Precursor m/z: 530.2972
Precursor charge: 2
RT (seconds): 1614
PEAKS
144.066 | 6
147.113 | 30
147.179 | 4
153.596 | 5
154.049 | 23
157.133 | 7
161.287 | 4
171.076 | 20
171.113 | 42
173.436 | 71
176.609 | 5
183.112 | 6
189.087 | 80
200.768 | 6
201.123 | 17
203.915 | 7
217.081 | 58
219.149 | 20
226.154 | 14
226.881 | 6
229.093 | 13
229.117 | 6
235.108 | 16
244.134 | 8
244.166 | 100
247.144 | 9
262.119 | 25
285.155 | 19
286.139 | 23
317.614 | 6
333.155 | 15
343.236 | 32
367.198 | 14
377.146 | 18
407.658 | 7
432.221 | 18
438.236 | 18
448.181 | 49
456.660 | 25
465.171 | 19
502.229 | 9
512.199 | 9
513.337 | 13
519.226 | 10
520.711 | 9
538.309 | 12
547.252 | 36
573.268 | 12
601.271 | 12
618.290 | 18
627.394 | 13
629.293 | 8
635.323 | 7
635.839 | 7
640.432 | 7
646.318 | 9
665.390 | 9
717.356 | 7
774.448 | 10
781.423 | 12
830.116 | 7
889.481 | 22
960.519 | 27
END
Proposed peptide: VADFNAVVPK
Reliability: confident, 99%
Could also be: none in contention
Formula: C49H78N12O14; Theoretical neutral mass: 1058.5760 Da; Mass error: +3.6 ppm; Explained intensity: 45%; Bond coverage: 9 of 9; Observed mass: 1058.580 Da; Order not fixed by the main ion series: none
Fragment ions: 244.17: y2, 448.18: internal ADFN, 171.11: b2, 547.25: b5, 343.24: y3, 147.11: y1, 960.52: y9, 286.14: b3, 889.48: y8, 285.16: internal NAV, 377.15: internal DFN, 618.29: b6, 432.22: internal FNAV, 333.16: internal FNA, 226.15: y2-H2O, 513.34: y5, 627.39: y6, 601.27: b6-NH3, 774.45: y7, 717.36: b7

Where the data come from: Sample origin: Clostridioides difficile 630. RNA-binding proteins of Clostridium difficile strain 630 were captured from cell lysate with biotinylated bait RNAs on streptavidin beads and identified by mass spectrometry. Experimental condition: strain: 630; material: cell lysate; extract: RNA-bait pull-down eluate (streptavidin beads). The protein sample was treated with trypsin for digestion. MS instrument: Orbitrap Fusion | fragmentation: HCD.